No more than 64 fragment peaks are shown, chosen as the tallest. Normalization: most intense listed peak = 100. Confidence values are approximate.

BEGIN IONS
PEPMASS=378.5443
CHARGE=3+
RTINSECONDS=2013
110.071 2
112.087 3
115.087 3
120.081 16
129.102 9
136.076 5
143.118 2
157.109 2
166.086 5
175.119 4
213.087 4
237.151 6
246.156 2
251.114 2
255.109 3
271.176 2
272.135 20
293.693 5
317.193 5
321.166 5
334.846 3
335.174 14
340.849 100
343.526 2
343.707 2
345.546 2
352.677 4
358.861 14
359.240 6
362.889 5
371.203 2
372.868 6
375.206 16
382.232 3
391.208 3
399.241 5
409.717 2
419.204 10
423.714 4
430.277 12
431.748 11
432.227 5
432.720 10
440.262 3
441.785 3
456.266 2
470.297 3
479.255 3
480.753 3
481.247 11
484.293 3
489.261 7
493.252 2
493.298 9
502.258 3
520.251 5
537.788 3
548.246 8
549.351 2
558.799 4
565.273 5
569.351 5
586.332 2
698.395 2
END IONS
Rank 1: RDFERAARL
Estimated confidence: firm, 99%
Mods: none
Molecular formula: C48H80N18O14
Theoretical neutral mass: 1132.6101 Da
Intensity explained: 32%
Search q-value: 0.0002
Protein: Tetratricopeptide repeat protein 36 (TTC36, A6NLP5)
Residues: 144-152
Species: Homo sapiens
Measured neutral mass: 1132.611 Da
Stretches of unproven order: R8-L9
Assignments:
112.087 imm. R-NH3
120.081 imm. F
255.109 b2-NH3
271.176 y2-NH3
272.135 b2
293.693 y5++
352.677 b5++
359.240 y3
372.868 precursor-NH3+++
391.208 a3
419.204 b3
423.714 b7++
430.277 y4
431.748 y7++
480.753 y8-NH3++
489.261 y8++
493.252 b8-NH3++
520.251 a4
548.246 b4
569.351 y5-NH3
698.395 y6-NH3

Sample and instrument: The analysed material came from Homo sapiens. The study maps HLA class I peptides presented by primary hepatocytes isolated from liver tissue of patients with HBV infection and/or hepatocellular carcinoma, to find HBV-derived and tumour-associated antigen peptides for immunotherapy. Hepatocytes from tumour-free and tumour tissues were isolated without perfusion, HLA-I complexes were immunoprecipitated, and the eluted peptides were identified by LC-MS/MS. Experimental condition: extract: HLA-I bound peptides (immunoprecipitation). The peptides were not produced by a protease digestion step. For these measurements the instrument was Orbitrap Fusion Lumos and fragmentation was done by HCD.